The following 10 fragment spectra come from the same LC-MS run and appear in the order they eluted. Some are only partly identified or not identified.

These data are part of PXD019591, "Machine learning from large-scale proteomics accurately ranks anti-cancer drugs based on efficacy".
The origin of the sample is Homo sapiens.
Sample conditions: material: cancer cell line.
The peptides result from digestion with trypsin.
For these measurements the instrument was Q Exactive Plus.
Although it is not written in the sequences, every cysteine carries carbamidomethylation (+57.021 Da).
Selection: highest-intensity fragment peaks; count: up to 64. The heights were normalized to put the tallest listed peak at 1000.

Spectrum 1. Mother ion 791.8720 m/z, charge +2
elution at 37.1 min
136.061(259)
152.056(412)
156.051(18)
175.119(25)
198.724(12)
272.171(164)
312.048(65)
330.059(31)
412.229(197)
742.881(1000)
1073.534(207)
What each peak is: 175.119 y(1); 272.171 y(2); 1073.534 b(11); 412.229 y(4)-98; 742.881 precursor-98^2+
Assignment: (-17.03)-QPPTAAGRPVDAS(+79.97)PR
Confidence in the match: tentative

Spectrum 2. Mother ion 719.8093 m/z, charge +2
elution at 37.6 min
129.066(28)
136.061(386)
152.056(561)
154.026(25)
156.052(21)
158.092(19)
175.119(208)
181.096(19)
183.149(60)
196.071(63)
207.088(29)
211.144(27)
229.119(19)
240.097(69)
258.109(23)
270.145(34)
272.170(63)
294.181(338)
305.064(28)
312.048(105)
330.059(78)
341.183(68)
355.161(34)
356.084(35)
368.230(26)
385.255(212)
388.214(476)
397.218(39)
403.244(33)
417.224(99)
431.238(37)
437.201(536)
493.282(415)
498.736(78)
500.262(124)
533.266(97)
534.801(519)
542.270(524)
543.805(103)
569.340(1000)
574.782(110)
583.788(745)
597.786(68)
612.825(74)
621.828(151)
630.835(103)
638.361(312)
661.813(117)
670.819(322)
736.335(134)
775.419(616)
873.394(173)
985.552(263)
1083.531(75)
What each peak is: 175.119 y(1); 385.255 y(3); 569.340 y(5); 736.335 y(6); 873.394 y(7); 437.201 y(7)^2+; 1083.531 y(9); 542.270 y(9)^2+; 356.084 b(3); 158.092 y(1)-17; 368.230 y(3)-17; 638.361 y(6)-98; 775.419 y(7)-98; 388.214 y(7)-98^2+; 985.552 y(9)-98; 493.282 y(9)-98^2+; 533.266 y(9)-18^2+; 583.788 y(10)-98^2+; 258.109 b(3)-98; 355.161 b(4)-98; 670.819 precursor-98^2+; 183.149 PL-28 internal; 211.144 PL internal; 305.064 HS(+79.97) internal
Assignment: SST(+79.97)PLHS(+79.97)PSPIR
Confidence in the match: tentative
Close rivals: S(+79.97)STPLHS(+79.97)PSPIR, doubtful; SS(+79.97)TPLHS(+79.97)PSPIR, doubtful

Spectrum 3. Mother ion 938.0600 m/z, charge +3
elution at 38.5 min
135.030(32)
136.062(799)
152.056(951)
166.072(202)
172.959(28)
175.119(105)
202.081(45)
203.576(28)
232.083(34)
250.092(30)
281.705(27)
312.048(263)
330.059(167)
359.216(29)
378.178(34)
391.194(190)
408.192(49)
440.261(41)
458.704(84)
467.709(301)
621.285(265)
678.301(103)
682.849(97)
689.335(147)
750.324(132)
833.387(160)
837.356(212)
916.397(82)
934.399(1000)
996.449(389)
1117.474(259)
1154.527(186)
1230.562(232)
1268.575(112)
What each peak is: 175.119 y(1); 391.194 y(3); 621.285 y(5); 750.324 y(6); 837.356 y(7); 934.399 y(8); 467.709 y(8)^2+; 689.335 b(6); 833.387 b(8); 996.449 b(9); 1154.527 b(11); 1268.575 b(12); 678.301 b(13)^2+; 916.397 y(8)-18; 458.704 y(8)-18^2+; 1117.474 y(10)-98; 1230.562 y(11)-98; 408.192 b(4)-17; 202.081 NS internal
Assignment: RGPNYTSGYGTNSELS(+79.97)NPSETESER
Confidence in the match: confident
PTMs: phosphorylation on S16

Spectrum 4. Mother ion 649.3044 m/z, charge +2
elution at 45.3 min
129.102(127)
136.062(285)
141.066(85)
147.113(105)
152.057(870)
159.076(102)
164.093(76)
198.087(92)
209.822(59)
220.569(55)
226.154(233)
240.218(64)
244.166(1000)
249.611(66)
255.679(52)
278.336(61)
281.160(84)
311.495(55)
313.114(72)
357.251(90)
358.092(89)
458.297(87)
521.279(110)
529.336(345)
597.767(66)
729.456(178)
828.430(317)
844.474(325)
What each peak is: 147.113 y(1); 244.166 y(2); 357.251 y(3); 458.297 y(4); 529.336 y(5); 729.456 y(7); 844.474 y(8); 159.076 b(2); 129.102 y(1)-18; 226.154 y(2)-18; 521.279 y(11)-98^2+; 141.066 b(2)-18; 198.087 b(3)-18
Assignment: GTGS(+79.97)ADSIATLPK
Confidence in the match: fairly confident
Close rivals: GT(+79.97)GSADSIATLPK, doubtful
PTMs: phosphorylation on S4

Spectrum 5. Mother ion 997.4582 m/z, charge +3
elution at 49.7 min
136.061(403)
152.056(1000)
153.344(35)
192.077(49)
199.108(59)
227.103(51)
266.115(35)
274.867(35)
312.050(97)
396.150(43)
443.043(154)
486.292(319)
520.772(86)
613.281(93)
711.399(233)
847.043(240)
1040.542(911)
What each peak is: 486.292 y(4); 711.399 y(6); 1040.542 y(9); 520.772 y(9)^2+; 613.281 b(5); 199.108 PT internal; 227.103 EP internal
Assignment: KEEPEPETEAVS(+79.97)SSQEIPTMPQPIEK
Confidence in the match: doubtful
Close rivals: KEEPEPETEAVSS(+79.97)SQEIPTMPQPIEK, doubtful; KEEPEPETEAVSSS(+79.97)QEIPTMPQPIEK, doubtful; KEEPEPET(+79.97)EAVSSSQEIPTMPQPIEK, doubtful

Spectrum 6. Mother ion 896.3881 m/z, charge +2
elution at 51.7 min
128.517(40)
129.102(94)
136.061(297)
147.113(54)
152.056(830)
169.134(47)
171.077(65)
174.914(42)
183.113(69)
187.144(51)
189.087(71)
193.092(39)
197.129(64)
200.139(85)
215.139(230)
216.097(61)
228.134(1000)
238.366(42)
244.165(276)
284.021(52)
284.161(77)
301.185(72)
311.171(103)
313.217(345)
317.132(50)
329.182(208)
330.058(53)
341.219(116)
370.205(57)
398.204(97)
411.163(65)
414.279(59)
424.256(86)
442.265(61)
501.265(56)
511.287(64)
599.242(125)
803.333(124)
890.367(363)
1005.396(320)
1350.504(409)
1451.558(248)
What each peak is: 147.113 y(1); 244.165 y(2); 411.163 y(3); 599.242 y(5); 803.333 y(7); 890.367 y(8); 1005.396 y(9); 1350.504 y(12); 1451.558 y(13); 228.134 b(3); 341.219 b(4); 442.265 b(5); 129.102 y(1)-18; 501.265 y(5)-98; 424.256 b(5)-18; 511.287 b(6)-18; 200.139 a(3); 171.077 TS-18 internal; 187.144 LT-28 internal; 189.087 TS internal; 197.129 LT-18 internal; 215.139 LT internal
Assignment: GGLLTSEEDSGFSTS(+79.97)PK
Confidence in the match: fairly confident
PTMs: phosphorylation on S15

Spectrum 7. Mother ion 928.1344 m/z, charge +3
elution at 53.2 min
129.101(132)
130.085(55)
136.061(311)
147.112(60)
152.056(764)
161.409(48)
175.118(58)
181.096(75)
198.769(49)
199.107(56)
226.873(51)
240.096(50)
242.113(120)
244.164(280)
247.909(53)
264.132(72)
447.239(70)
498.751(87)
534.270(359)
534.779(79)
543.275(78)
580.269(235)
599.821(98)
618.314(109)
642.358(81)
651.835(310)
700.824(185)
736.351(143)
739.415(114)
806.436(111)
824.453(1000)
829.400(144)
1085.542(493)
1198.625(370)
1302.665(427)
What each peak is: 147.112 y(1); 244.164 y(2); 824.453 y(8); 580.269 y(11)^2+; 700.824 y(14)^2+; 1085.542 b(11); 543.275 b(11)^2+; 1198.625 b(12); 599.821 b(12)^2+; 129.101 y(1)-18; 130.085 y(1)-17; 806.436 y(8)-18; 447.239 y(9)-98^2+; 1302.665 y(14)-98; 651.835 y(14)-98^2+; 498.751 b(10)-18^2+; 534.270 b(11)-18^2+; 181.096 TP-18 internal; 199.107 TP internal; 242.113 PGS internal
Assignment: KADTTTPTPTAILAPGSPAS(+79.97)PPGSLEPK
Confidence in the match: fairly confident
PTMs: phosphorylation on S20

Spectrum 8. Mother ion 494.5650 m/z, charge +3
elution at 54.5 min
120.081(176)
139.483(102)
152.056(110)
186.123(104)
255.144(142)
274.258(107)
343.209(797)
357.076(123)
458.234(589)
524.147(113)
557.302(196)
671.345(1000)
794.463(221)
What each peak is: 343.209 y(3); 458.234 y(4); 557.302 y(5); 671.345 y(6); 255.144 y(2)-17
Assignment: AMS(+79.97)LNTLNVDAPR
Confidence in the match: leaning
Close rivals: AMSLNT(+79.97)LNVDAPR, doubtful

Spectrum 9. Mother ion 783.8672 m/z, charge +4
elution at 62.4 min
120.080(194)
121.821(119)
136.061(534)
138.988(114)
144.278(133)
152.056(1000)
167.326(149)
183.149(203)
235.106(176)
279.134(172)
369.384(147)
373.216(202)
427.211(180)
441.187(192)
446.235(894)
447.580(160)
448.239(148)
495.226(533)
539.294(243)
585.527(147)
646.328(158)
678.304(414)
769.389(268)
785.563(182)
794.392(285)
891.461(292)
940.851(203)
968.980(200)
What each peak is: 373.216 y(3); 495.226 y(9)^2+; 427.211 b(4); 448.239 b(8)^2+; 539.294 y(5)-98; 891.461 y(9)-98; 446.235 y(9)-98^2+; 120.080 imm(F)
Assignment: TPLDLFAHFGPEPGDHSDPLPPSAPS(+79.97)PTR
Confidence in the match: tentative

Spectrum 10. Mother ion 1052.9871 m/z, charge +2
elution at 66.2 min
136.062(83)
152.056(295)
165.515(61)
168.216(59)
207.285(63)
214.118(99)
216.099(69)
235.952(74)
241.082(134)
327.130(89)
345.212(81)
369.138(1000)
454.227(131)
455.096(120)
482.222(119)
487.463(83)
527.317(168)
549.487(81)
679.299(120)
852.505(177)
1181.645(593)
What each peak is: 345.212 y(3); 241.082 b(2); 369.138 b(3); 482.222 b(4); 527.317 y(5)-98; 1181.645 y(11)-98; 679.299 b(6)-18; 454.227 a(4); 216.099 NT internal
Assignment: (-17.03)-QEQINTEPLEDTVLS(+79.97)PTK
Confidence in the match: fairly confident
PTMs: cyclisation to pyroglutamate on the N-terminus and phosphorylation on S15